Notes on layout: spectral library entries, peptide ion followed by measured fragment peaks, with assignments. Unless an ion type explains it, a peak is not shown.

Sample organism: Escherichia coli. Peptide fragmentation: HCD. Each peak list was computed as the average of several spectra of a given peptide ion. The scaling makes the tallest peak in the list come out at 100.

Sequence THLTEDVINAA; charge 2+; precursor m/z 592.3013
84.045:5 = imm. E-H2O
86.097:100 = imm. L/I
87.056:17 = imm. N
102.055:5 = imm. E
110.071:13 = imm. H
158.092:16 = internal-NA-CO
161.092:19 = y2
185.165:5 = internal-VI-CO
186.087:22 = internal-NA
213.160:3 = internal-VI
215.139:5 = internal-LT
228.134:14 = internal-IN
239.113:18 = b2
251.150:4 = internal-HL
258.107:6 = y3-NH3
275.134:6 = y3
352.198:13 = b3
398.695:4 = b7++
453.246:4 = b4
582.290:4 = b5
679.302:3 = b6-H2O
697.314:36 = b6
768.387:11 = a7
778.372:12 = b7-H2O
796.382:69 = b7
891.460:4 = b8-H2O
909.466:20 = b8
1023.510:6 = b9
Match probability: 99%

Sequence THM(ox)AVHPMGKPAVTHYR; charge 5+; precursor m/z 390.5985
141.103:33 = internal-PA-CO
169.098:47 = internal-PA
175.120:22 = y1
186.125:37 = internal-GK
201.107:24 = internal-PM-CO
211.121:14 = a2
229.102:17 = internal-PM
238.126:35 = y3++
239.115:77 = b2
281.823:100 = y7+++
286.124:20 = internal-PMG
288.650:34 = y4++
338.185:93 = y2
347.164:25 = b6++
373.703:46 = y6++
419.560:42 = y11+++
422.230:82 = y7++
475.244:48 = y3
556.258:22 = b5
576.293:94 = y4
629.325:22 = b6-CH4SO
675.361:52 = y5
693.322:21 = b6
746.399:39 = y6
843.452:35 = y7
Match probability: 98%